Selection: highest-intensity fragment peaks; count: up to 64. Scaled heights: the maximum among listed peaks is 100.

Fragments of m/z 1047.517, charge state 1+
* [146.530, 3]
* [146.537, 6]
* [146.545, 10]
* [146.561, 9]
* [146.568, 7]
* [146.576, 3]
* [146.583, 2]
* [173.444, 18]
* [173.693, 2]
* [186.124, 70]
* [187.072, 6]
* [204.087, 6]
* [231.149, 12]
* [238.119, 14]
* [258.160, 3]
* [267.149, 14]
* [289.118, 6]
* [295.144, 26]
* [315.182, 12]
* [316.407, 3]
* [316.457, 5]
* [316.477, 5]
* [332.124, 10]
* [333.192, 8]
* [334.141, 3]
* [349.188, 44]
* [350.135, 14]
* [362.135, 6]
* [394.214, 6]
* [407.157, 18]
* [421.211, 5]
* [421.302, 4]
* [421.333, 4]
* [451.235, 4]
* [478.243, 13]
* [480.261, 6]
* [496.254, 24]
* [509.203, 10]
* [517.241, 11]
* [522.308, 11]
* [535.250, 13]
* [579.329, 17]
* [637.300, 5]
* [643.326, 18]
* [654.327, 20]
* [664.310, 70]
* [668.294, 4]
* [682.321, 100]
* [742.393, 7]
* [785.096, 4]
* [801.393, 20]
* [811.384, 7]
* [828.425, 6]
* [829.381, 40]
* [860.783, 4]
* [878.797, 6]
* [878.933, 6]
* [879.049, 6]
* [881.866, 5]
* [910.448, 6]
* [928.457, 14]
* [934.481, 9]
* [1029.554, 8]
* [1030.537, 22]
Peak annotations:
| m/z | ion |
|---|---|
| 187.072 | b2+ |
| 350.135 | b3+ |
| 407.157 | b4+ |
| 535.250 | b5+ |
| 682.321 | b6+ |
| 829.381 | b7+ |
| 928.457 | b8+ |
| 517.241 | b5-H2O+ |
| 664.310 | b6-H2O+ |
| 811.384 | b7-H2O+ |
| 910.448 | b8-H2O+ |
| 654.327 | a6+ |
| 801.393 | a7+ |
| 333.192 | GKF internal |
| 349.188 | YGK internal |
| 394.214 | FFV internal |
| 480.261 | GKFF internal |
| 496.254 | YGKF internal |
| 522.308 | KFFV internal |
Possible identities:
1. GEYGKFFVT [99%]
PTMs: none
Chemical formula: C51H70N10O14
Calculated mass: 1046.5073 Da
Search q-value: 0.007
Protein: Rho GTPase-activating protein 17 (ARHGAP17, Q68EM7)
Protein's organism: Homo sapiens
Neutral mass: 1046.510 Da
Order not fixed by the main ion series: G1-E2

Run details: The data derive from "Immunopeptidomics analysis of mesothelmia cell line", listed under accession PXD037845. Sample source (organism): Homo sapiens. Which protease was used? None; the peptides were measured undigested. Recorded on Orbitrap Fusion.